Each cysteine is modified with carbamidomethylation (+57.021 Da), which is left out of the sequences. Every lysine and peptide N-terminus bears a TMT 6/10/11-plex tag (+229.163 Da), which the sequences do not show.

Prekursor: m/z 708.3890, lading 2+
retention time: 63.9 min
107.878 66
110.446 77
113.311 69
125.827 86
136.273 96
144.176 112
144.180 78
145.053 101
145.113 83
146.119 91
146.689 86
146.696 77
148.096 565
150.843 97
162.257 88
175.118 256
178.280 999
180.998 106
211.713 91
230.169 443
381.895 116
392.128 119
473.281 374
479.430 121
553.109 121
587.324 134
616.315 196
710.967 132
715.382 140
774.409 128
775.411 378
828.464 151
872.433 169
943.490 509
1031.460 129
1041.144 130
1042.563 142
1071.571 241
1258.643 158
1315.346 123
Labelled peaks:
y1 +R: 175.118
y4 +VQA: 473.281
y9: 1071.571
b3 +DEI: 587.324
b4 +Q: 715.382
b5 +L: 828.464
b6 +D: 943.490
b7 +V: 1042.563
whole tag: 230.169
Interpretation: DEIQLDVQAR
P(correct): 99%
Modified residues: only the fixed ones
Formula: C57[13C]4H103N16[15N]O21
Mass error: +1.1 ppm
Share of listed intensity explained: 32%
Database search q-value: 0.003
Measured neutral mass: 1414.763 Da
Stretches of unproven order: E2-I3, Q8-A9

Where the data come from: Species in the dataset: Canis lupus familiaris and Angiostrongylus vasorum. Recorded for this sample: material: serum; health: healthy; tmt channels: Angiostrongylus vasorum ESP-treated and PBS control, 5 dogs each; extract: post-polymer N-terminal peptides (TAILS). Digest: trypsin. The fragmentation method was HCD, and the measurements were made on Orbitrap Fusion Lumos.